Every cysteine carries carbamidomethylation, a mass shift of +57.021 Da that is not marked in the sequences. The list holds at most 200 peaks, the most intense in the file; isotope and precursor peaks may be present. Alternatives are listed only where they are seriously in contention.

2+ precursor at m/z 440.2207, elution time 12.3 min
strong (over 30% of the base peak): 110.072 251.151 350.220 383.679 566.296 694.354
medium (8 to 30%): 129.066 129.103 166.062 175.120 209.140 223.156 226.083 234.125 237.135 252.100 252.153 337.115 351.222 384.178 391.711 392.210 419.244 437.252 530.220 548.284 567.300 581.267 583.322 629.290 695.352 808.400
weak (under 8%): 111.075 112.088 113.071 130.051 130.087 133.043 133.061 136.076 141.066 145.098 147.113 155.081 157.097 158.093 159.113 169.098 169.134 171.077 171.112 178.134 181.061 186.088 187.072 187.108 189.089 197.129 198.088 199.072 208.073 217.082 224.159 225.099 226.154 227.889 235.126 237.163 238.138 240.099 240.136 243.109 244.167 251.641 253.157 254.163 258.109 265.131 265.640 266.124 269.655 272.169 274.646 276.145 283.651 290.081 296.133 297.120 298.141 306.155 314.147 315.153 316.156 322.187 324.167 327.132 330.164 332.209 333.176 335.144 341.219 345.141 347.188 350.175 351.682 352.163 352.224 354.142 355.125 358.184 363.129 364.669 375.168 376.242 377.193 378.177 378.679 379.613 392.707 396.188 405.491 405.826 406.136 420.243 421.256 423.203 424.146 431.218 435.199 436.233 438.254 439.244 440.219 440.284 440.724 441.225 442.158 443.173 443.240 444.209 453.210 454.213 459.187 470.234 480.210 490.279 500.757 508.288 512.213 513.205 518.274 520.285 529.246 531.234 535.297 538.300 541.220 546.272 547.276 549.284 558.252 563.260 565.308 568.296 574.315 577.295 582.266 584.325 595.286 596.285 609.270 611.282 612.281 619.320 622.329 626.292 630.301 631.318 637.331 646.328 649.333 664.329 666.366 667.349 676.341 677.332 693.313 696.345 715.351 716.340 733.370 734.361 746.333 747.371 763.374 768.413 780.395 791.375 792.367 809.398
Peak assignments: 112.088 = imm. R-17; 158.093 = a2; 175.120 = y1; 186.088 = b2; 322.187 = y2; 396.188 = b4-18; 431.218 = p-18^2; 440.219 = p^2; 453.210 = b5-18; 454.213 = b5-18 iso1; 541.220 = b6-17; 558.252 = b6; 563.260 = y5-18; 581.267 = y5; 582.266 = y5 iso1; 676.341 = y6-18; 677.332 = y6-17; 694.354 = y6; 695.352 = y6 iso1; 791.375 = y7-17; 808.400 = y7; 809.398 = y7 iso1
Best candidate: ANLDGSFR - high, 90%
Chemical formula: C37H58N12O13 | Intensity explained: 12% | Order not fixed by the main ion series: D4-S6

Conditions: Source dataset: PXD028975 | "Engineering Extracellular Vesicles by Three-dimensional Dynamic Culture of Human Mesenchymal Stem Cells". The sample under study is from Homo sapiens. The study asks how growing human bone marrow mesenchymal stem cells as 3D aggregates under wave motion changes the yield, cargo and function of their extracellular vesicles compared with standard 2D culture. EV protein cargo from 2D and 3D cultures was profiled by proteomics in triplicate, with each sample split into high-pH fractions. Recorded for this sample: strain: primary bone marrow mesenchymal stem cells; material: extracellular vesicles from conditioned medium; treatment: 3D dynamic aggregate culture; medium: alpha-MEM with 10% EV-depleted fetal bovine serum; extract: PEG precipitation, S-trap digest, high pH reversed-phase fractionation. Cleaved with trypsin. Measurements were performed with Q Exactive HF as the instrument.